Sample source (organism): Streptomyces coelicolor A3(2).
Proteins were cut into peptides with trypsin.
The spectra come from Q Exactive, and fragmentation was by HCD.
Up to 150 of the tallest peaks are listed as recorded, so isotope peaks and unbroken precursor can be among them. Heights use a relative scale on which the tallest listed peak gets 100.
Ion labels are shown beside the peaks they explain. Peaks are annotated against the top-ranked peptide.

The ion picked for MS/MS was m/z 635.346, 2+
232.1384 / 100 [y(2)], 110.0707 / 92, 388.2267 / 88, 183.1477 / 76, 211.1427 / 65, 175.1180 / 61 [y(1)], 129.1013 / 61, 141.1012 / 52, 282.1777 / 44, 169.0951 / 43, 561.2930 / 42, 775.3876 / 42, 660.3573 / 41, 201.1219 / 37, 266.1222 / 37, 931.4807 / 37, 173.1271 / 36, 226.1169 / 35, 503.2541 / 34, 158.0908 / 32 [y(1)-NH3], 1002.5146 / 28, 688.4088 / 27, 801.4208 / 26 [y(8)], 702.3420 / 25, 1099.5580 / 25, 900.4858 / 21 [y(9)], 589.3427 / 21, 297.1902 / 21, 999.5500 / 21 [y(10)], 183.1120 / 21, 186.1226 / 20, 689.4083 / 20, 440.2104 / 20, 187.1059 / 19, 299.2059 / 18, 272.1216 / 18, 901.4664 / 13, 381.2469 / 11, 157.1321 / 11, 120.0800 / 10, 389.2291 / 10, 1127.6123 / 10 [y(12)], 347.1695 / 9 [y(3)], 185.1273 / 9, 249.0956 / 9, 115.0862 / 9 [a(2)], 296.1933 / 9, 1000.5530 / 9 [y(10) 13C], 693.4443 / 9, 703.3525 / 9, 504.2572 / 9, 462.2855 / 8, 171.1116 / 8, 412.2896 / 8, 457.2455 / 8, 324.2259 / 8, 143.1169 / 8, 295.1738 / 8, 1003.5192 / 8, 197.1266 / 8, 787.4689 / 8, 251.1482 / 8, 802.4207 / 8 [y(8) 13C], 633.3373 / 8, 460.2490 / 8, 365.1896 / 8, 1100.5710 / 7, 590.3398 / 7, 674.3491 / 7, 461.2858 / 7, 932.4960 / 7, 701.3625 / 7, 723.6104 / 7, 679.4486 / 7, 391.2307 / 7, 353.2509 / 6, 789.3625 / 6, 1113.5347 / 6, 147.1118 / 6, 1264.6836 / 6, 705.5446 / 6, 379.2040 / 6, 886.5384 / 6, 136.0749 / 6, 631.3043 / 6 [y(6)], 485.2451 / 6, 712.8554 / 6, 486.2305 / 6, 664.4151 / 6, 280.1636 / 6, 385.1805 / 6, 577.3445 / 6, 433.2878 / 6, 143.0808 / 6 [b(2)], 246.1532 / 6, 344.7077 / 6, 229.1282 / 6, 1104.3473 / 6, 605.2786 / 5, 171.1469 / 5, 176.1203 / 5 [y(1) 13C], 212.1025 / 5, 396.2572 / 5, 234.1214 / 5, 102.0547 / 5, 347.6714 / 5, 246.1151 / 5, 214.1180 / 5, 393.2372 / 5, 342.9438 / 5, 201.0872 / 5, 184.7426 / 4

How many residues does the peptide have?
14 residues in total.

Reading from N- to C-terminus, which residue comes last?
R (arginine).

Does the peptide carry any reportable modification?
No.

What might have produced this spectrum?
AAGAVVAVGQVDGR
Confidence: 98%

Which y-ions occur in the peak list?
y1, y2, y3, y6, y8, y9, y10 and y12.

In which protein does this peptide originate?
F420H(2)-dependent biliverdin reductase (SCO0838, Q9XA87), residues 67 to 80.

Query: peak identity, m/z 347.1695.
You are looking at y(3) at m/z 347.1695, which corresponds to the last 3 residues (DGR), charge 1+.

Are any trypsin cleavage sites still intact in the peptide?
Missed cleavages: none.